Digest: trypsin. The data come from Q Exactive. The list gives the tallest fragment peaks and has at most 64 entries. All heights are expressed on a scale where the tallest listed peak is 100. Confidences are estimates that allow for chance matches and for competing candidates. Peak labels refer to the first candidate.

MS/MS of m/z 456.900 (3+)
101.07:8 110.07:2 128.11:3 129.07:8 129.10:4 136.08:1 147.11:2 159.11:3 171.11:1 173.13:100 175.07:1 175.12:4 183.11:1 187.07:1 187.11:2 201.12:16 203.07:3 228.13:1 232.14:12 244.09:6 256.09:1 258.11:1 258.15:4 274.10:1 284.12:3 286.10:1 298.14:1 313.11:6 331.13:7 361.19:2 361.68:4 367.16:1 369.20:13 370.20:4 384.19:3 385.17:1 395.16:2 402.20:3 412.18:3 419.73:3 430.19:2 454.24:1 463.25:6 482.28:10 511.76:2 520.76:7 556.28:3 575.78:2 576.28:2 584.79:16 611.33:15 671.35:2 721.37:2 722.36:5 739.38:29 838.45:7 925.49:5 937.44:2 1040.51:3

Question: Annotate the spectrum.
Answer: {"y1 +R": 175.12, "y2 +G": 232.14, "y3 +H": 369.20, "y4 +L": 482.28, "y5 +E": 611.33, "y6 +Q": 739.38, "y6^2+": 370.20, "y7 +V": 838.45, "y7^2+": 419.73, "y8 +S": 925.49, "y8^2+": 463.25, "y9 +D": 1040.51, "y9^2+": 520.76, "y10^2+ +A": 556.28, "y11^2+ +G": 584.79, "b2 +SL": 201.12, "b3 +G": 258.15, "y6-H2O": 721.37, "y6-NH3": 722.36, "y6-H2O^2+": 361.19, "y6-NH3^2+": 361.68, "y8-H2O^2+": 454.24, "y9-H2O^2+": 511.76, "y11-H2O^2+": 575.78, "y11-NH3^2+": 576.28, "b2-H2O": 183.11, "a2": 173.13, "int(GA)": 129.07, "int(SV-CO)": 159.11, "int(LG)": 171.11, "int(DS-CO)": 175.07, "int(AD)": 187.07, "int(SV)": 187.11, "int(DS)": 203.07, "int(VQ)": 228.13, "int(GAD)": 244.09, "int(ADS-H2O)": 256.09, "int(QE)": 258.11, "int(ADS)": 274.10, "int(GADS)": 331.13, "int(DSVQ)": 430.19, "imm. Q": 101.07, "imm. H": 110.07}

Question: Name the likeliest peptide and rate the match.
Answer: SLGADSVQELHGR (0.99)